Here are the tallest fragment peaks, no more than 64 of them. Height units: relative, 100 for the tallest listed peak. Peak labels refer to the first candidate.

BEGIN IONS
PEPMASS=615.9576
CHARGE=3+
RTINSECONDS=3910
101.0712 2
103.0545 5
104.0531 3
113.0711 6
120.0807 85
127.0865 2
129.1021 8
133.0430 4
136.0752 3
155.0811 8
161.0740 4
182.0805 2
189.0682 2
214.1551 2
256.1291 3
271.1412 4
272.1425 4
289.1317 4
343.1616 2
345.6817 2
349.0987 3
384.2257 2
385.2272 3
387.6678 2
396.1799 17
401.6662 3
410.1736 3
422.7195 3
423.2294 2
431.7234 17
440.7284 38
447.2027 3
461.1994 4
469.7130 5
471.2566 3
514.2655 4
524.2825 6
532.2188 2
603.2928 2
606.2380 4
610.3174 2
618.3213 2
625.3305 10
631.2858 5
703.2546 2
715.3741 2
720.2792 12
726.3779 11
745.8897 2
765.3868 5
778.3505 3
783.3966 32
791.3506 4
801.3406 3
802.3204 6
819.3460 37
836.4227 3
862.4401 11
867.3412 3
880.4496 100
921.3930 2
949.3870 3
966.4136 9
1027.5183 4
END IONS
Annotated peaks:
423.2294,y3
524.2825,y4
625.3305,y5
726.3779,y6
783.3966,y7
880.4496,y8
440.7284,y8 2+
1027.5183,y9
514.2655,y9 2+
189.0682,b2
349.0987,b3
606.2380,b5
720.2792,b6
819.3460,b7
410.1736,b7 2+
966.4136,b8
765.3868,y7-H2O
862.4401,y8-H2O
431.7234,y8-H2O 2+
703.2546,b6-NH3
801.3406,b7-H2O
802.3204,b7-NH3
401.6662,b7-NH3 2+
949.3870,b8-NH3
161.0740,a2
791.3506,a7
127.0865,int PG-CO
155.0811,int PG
256.1291,int PGT
289.1317,int C(cam)K
343.1616,int ENV
471.2566,int KENV
532.2188,int C(cam)KEN
104.0531,imm. M
120.0807,imm. F
133.0430,imm. C(cam)
Match: GMC(cam)KENVFPGTTTRTF [0.99]
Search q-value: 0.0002
Taxon: Homo sapiens
Order not fixed by the main ion series: G1-M2, K4-E5, R14-F16

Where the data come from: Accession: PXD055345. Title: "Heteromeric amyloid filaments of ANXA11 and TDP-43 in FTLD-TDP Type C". This sample is of Homo sapiens origin. Sample details: material: prefrontal cortex, sarkosyl-insoluble filament extract; clinical group: FTLD-TDP type C; extract: sarkosyl-insoluble, chymotrypsin digest; fraction: 1. Digest: chymotrypsin. The mass spectrometer used was Q Exactive Plus, with HCD as the fragmentation method.